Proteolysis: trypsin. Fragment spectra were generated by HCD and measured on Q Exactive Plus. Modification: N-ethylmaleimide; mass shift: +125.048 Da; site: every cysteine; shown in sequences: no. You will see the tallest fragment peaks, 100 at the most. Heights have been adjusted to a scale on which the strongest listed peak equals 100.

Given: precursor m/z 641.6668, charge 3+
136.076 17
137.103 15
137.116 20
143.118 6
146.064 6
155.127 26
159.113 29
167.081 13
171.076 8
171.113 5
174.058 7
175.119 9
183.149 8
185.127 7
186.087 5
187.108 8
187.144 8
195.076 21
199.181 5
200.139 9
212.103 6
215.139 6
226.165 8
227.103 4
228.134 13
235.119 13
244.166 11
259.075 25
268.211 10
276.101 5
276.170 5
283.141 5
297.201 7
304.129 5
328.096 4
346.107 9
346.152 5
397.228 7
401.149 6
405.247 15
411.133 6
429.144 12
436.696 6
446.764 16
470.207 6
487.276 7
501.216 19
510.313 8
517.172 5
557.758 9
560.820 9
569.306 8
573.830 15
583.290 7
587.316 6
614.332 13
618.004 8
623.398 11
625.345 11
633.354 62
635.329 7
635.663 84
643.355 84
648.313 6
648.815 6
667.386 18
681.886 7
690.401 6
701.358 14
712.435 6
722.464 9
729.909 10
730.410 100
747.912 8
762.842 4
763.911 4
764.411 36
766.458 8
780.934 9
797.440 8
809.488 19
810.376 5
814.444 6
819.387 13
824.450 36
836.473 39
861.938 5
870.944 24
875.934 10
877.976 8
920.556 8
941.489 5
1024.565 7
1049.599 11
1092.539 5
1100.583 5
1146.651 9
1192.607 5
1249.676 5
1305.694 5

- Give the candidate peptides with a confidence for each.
  QM(+15.99)STPIELDDR(+10.01)ETLIK(+8.01)
Est. probability: 0.99

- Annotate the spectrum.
    137.116 y1-H2O
  155.127 y1
  212.103 b2-CH4SO
  259.075 b2-NH3
  268.211 y2
  276.101 b2
  346.107 b3-NH3
  446.764 y7 2+
  560.820 y9 2+
  625.345 y10 2+
  635.663 precursor-H2O 3+
  681.886 y11 2+
  730.410 y12 2+
  762.842 b13-H2O 2+
  780.934 y13 2+
  819.387 b14-H2O 2+
  824.450 y14 2+
  875.934 b15-H2O 2+
  1249.676 y10

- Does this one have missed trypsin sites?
  No missed cleavages.

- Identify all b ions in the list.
  b2.

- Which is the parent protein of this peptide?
  T-complex protein 1 subunit delta (CCT4, Q9VK69), residues 143 to 158.